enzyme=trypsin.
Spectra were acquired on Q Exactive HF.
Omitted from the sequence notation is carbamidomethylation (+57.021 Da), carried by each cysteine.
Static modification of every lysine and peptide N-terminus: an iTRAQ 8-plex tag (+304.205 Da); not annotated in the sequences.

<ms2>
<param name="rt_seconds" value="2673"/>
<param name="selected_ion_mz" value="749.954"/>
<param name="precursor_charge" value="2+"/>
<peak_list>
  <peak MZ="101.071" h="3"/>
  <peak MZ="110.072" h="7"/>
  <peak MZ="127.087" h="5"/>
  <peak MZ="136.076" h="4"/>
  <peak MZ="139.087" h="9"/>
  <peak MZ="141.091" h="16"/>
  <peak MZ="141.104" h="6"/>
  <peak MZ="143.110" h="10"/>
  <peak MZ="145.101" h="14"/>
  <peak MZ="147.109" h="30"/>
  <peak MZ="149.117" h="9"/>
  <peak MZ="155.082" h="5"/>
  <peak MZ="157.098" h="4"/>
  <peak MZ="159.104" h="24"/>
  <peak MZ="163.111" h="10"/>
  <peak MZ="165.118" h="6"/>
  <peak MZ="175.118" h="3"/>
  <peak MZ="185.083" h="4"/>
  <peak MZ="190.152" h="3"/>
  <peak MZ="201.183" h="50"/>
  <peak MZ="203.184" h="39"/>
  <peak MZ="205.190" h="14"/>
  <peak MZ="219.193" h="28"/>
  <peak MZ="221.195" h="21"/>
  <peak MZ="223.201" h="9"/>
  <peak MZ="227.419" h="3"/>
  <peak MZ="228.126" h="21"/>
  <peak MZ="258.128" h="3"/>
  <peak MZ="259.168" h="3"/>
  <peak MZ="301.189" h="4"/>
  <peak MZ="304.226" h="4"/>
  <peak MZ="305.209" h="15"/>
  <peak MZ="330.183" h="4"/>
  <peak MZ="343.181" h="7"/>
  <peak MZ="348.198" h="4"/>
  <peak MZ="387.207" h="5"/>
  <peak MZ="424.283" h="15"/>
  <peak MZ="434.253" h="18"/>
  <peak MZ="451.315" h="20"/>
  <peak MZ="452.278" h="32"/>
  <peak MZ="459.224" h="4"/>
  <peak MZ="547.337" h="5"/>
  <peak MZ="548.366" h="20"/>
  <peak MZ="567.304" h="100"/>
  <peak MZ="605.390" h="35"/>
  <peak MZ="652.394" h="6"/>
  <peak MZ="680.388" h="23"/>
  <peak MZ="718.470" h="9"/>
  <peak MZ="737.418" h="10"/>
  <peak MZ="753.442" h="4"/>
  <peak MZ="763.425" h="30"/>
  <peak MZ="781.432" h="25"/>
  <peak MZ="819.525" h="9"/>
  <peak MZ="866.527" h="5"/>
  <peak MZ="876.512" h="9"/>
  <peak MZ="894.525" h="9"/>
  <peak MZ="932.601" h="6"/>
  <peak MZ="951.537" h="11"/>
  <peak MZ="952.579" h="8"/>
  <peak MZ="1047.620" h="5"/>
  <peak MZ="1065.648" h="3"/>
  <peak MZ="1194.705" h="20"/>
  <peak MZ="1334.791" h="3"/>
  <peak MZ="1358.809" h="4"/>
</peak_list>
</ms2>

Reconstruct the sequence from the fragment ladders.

The precursor is at m/z 749.954, its charge is 2+, and its neutral mass is 1497.893 Da.

The y-ion series, read from the C-terminus, with a start of 19.018 (water plus a proton):
y1 451.315: +432.297 = K(+304.21)
y2 548.366: +97.051 = P
y3 605.390: +57.024 = G
y4 718.470: +113.080 = L/I
y5 819.525: +101.055 = T
y6 932.601: +113.076 = L/I
y7 1047.620: +115.019 = D
From: last y ion; to: whole peptide (MH+); difference: 451.28 = F with the terminal +304.21

The b ions, taken from the N-terminus, build up from a proton (1.007):
b1 452.278: +451.271 = F with the terminal +304.21
b2 567.304: +115.026 = D
b3 680.388: +113.084 = L/I
b4 781.432: +101.044 = T
b5 894.525: +113.093 = L/I
b6 951.537: +57.012 = G
Subtract the last b ion from the whole peptide (MH+, less water): 529.35 = perhaps K(+304.21) + P (order unknown)

It matches FDITIGPK, which is 1497.902 Da by calculation. Telling L from I takes more than these masses.

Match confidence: 99%
Marked peaks: 127.087 internal-GP-28 | 155.082 internal-GP | 305.209 tag ion | 424.283 a1 | 451.315 y1 | 452.278 b1 | 548.366 y2 | 567.304 b2 | 605.390 y3 | 652.394 a3 | 680.388 b3 | 718.470 y4 | 753.442 a4 | 763.425 b4-18 | 781.432 b4 | 819.525 y5 | 866.527 a5 | 876.512 b5-18 | 894.525 b5 | 932.601 y6 | 951.537 b6 | 1047.620 y7